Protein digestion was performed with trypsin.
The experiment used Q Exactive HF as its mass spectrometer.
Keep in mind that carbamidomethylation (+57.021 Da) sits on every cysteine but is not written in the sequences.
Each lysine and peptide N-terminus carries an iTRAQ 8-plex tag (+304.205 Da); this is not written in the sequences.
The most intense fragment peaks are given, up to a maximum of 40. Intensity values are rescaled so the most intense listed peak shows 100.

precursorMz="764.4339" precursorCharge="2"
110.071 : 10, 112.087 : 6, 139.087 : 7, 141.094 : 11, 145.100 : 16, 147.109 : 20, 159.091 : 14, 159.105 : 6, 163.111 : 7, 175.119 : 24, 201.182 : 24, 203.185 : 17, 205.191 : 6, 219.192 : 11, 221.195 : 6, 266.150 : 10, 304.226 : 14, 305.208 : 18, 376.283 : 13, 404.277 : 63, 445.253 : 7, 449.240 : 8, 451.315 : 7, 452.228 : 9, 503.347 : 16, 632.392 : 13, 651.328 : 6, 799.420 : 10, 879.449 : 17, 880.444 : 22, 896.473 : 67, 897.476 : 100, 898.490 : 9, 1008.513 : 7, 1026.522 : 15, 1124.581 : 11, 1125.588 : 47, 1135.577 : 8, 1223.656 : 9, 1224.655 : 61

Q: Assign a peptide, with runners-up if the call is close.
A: VVEPPAWAGAAR, near certain

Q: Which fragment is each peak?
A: 112.087 is immonium R-NH3, 159.091 is immonium W, 175.119 is y1, 266.150 is internal PPA, 376.283 is a1, 404.277 is b1, 445.253 is y5, 452.228 is internal PPAW, 503.347 is b2, 632.392 is b3, 799.420 is y8, 879.449 is y9-NH3, 896.473 is y9, 1124.581 is y11

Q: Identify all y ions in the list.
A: y1, y5, y8, y9 and y11.